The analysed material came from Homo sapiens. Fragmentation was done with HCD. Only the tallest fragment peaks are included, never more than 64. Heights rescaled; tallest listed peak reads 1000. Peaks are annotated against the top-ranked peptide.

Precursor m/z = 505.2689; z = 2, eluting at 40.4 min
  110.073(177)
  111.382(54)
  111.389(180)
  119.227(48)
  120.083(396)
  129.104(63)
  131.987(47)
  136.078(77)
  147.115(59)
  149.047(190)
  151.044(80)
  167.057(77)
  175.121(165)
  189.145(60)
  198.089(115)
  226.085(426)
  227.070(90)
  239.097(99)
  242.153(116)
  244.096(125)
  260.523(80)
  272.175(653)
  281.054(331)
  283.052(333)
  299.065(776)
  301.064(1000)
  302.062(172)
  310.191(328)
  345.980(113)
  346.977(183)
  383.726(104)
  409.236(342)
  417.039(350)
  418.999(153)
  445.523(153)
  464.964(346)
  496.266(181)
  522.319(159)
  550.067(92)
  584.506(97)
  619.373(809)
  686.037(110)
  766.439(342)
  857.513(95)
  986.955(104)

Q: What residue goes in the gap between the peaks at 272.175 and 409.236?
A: Peak-to-peak difference 137.061; matches histidine (H), residue mass 137.059.

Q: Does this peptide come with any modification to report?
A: The answer is no.

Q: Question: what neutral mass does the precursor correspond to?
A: A neutral mass of 1008.523 Da follows from (m/z − 1.00728) × 2.

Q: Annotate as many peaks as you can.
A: 175.121 (y1) | 272.175 (y2) | 409.236 (y3) | 522.319 (y4) | 619.373 (y5) | 310.191 (y5 2+) | 766.439 (y6) | 383.726 (y6 2+) | 244.096 (b2) | 226.085 (b2-H2O) | 227.070 (b2-NH3) | 496.266 (p-H2O 2+) | 110.073 (imm(H)) | 120.083 (imm(F))

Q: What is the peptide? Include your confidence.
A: QDFPLHPR
Probability: 99%

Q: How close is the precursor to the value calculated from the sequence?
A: Compared with the calculated m/z (505.2643), the error amounts to +9.0 ppm.

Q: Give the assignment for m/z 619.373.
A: m/z 619.373: y5, the last 5 residues (PLHPR), charge 1+.

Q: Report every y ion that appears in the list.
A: y1, y2, y3, y4, y5 and y6.

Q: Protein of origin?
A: Tripartite motif-containing protein 2 (TRIM2, Q9C040), residues 287 to 294.